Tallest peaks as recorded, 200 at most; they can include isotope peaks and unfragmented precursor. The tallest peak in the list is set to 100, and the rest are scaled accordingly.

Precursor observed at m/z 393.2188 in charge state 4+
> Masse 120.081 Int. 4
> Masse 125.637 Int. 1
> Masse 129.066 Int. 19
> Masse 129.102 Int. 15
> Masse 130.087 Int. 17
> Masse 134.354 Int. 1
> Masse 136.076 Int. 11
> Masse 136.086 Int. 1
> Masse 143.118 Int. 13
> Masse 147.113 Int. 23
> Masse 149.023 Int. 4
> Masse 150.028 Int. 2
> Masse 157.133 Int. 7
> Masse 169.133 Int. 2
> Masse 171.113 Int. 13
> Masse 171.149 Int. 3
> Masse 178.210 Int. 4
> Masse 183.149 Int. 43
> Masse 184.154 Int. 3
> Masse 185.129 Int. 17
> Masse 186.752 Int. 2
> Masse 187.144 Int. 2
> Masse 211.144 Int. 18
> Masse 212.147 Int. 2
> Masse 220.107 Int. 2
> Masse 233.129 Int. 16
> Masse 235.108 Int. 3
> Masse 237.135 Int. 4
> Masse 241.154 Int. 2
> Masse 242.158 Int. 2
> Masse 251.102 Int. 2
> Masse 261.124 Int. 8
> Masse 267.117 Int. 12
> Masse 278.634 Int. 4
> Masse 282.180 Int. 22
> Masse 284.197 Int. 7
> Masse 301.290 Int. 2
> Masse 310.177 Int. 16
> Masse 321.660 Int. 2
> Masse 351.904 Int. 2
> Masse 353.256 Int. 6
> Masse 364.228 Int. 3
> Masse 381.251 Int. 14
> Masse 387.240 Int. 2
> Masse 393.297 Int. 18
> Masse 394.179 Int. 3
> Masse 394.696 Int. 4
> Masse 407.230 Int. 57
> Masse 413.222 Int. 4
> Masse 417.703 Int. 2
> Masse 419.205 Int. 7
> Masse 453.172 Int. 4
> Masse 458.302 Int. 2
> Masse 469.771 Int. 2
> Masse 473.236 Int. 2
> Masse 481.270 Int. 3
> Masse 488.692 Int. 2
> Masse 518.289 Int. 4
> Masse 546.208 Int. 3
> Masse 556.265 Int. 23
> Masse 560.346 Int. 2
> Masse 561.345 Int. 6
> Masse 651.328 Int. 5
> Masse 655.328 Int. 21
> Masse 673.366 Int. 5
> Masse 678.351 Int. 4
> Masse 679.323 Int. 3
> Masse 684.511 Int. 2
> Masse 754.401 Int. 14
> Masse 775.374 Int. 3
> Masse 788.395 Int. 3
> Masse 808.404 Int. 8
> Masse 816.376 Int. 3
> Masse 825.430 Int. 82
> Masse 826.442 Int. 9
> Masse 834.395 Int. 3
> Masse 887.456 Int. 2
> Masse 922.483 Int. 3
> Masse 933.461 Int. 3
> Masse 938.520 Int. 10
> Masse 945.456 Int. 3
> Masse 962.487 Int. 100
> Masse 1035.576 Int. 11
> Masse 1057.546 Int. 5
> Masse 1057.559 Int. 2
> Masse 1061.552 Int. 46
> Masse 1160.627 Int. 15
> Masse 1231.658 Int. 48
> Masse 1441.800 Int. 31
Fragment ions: [(147.11, "y1 +K"), (310.18, "y2 +Y"), (407.23, "y3 +P"), (678.35, "y5 +RD"), (825.43, "y6 +F"), (413.22, "y6^2"), (962.49, "y7 +H"), (1061.55, "y8 +V"), (1160.63, "y9 +V"), (1231.66, "y10 +A"), (1441.80, "y12 +PL"), (481.27, "y12^3"), (129.07, "b2 +GA"), (129.10, "y1-18"), (130.09, "y1-17"), (808.40, "y6-17"), (945.46, "y7-17"), (473.24, "y7-17^2"), (143.12, "int. AV-28"), (157.13, "int. LA-28"), (171.11, "int. AV"), (183.15, "int. PL-28"), (185.13, "int. LA"), (211.14, "int. PL"), (233.13, "int. PY-28"), (237.14, "int. VH"), (261.12, "int. PY"), (282.18, "int. APL"), (284.20, "int. LAV"), (381.25, "int. PLAV"), (419.21, "int. FRD"), (556.27, "int. HFRD"), (120.08, "immonium F"), (136.08, "immonium Y"), (184.15, "int. PL-28+i"), (212.15, "int. PL+i")]
Rank 1: GAPLAVVHFRDPYK 99%
Mass error: -0.2 ppm
Share of listed intensity explained: 76%
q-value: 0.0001
Taxon: Spodoptera frugiperda
Measured neutral mass: 1568.846 Da

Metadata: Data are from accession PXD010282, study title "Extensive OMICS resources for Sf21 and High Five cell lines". The study covers Spodoptera frugiperda and Trichoplusia ni. The sample: strain: High Five; material: cells; extract: tryptic peptides, high pH reversed-phase prefractionated; method: MaxQuant Andromeda peak list, HCD FTMS. Cleaved with trypsin. The software merged each recognised isotope cluster into one peak at charge 1.